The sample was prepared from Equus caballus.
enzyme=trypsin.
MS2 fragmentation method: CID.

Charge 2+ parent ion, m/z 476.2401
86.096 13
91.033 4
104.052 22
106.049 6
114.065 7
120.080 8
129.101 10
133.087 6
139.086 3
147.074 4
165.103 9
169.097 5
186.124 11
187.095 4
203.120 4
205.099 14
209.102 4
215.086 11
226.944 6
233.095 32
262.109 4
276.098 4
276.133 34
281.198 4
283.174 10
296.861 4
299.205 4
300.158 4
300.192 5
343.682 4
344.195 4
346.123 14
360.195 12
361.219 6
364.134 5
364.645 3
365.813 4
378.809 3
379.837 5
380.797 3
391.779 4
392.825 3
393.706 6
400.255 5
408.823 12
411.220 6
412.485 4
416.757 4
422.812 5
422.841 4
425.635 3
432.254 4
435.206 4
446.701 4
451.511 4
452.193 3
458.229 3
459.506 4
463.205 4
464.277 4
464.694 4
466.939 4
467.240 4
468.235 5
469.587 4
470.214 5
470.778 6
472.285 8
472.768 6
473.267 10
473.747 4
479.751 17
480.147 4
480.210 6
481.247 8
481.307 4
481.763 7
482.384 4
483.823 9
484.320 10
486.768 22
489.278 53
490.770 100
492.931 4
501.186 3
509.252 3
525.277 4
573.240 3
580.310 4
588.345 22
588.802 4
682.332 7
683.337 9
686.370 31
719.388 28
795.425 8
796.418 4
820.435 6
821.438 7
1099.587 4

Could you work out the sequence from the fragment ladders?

The precursor ion (m/z 476.2401, charge 2+) has a neutral mass of 950.466 Da.

y series, C-terminal residue first, counted from water plus a proton (19.018):
y? 361.219: +342.201 = a gap, left open
y? 432.254: +71.035 = A
y? 489.278: +57.024 = G
y? 588.345: +99.067 = V
y? 719.388: +131.043 = M
y? 820.435: +101.047 = T
Step from the last y ion to MH+: 131.04 = M

From the N-terminus, the b series, with one proton (1.007) as its origin:
b2 233.095: +232.088 = a mass that would fit M + T
b3 364.134: +131.039 = M
b4 463.205: +99.071 = V

The steps fix MTMVGA[gap 342.201], where a mass stands for residues that they leave open.

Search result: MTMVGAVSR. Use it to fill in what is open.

Gap 342.201 -> VSR (342.202)
The whole peptide comes to 950.468 Da, against 950.466 measured.

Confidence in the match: near certain, 99%
Annotation: immonium M at 104.05 | a2+ at 205.10 | b2-H2O+ at 215.09 | b2+ at 233.10 | y3-NH3+ at 344.20 | b3-H2O+ at 346.12 | y7++ at 360.20 | y3+ at 361.22 | b3+ at 364.13 | y4+ at 432.25 | a4+ at 435.21 | b4+ at 463.21 | precursor-H2O++ at 467.24 | y5+ at 489.28 | y6+ at 588.35 | y7+ at 719.39 | y8+ at 820.44